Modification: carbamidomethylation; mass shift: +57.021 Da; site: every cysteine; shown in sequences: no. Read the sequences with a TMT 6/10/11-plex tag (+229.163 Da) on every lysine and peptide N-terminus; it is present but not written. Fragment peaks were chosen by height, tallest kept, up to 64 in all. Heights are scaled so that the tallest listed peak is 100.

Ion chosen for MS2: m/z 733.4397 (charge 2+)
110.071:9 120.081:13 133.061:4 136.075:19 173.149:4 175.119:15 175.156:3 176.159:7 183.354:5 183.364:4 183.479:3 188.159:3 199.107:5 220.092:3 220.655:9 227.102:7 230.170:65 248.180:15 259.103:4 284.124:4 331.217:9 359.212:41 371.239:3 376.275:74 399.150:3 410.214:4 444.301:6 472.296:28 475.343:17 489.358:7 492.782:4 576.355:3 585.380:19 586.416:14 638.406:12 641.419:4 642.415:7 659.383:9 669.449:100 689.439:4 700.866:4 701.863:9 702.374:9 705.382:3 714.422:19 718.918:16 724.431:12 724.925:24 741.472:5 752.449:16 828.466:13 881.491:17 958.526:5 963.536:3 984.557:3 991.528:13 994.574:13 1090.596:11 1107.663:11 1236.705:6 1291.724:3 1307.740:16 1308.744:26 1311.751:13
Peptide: ELLENYVK, probability 99%
Modifications: only the fixed ones
Matched intensity: 53%
Bond coverage: 7 of 7
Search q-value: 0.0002
Species: Oceanidesulfovibrio marinus
Observed mass: 1464.865 Da
Peak labels:
376.275,y(1)
475.343,y(2)
638.406,y(3)
752.449,y(4)
881.491,y(5)
994.574,y(6)
1107.663,y(7)
359.212,b(1)
472.296,b(2)
585.380,b(3)
714.422,b(4)
828.466,b(5)
991.528,b(6)
1090.596,b(7)
331.217,a(1)
444.301,a(2)
963.536,a(6)
724.431,precursor-H2O(2+)
724.925,precursor-NH3(2+)
136.075,Y immonium
230.170,whole tag

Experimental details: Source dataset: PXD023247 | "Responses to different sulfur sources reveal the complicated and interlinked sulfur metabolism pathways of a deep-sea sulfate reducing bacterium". Sample origin: Oceanidesulfovibrio marinus. Sample details: run type: fraction series; strain: CS1; material: cells. The sample was digested using trypsin. Instrument = Q Exactive Plus; fragmentation = HCD.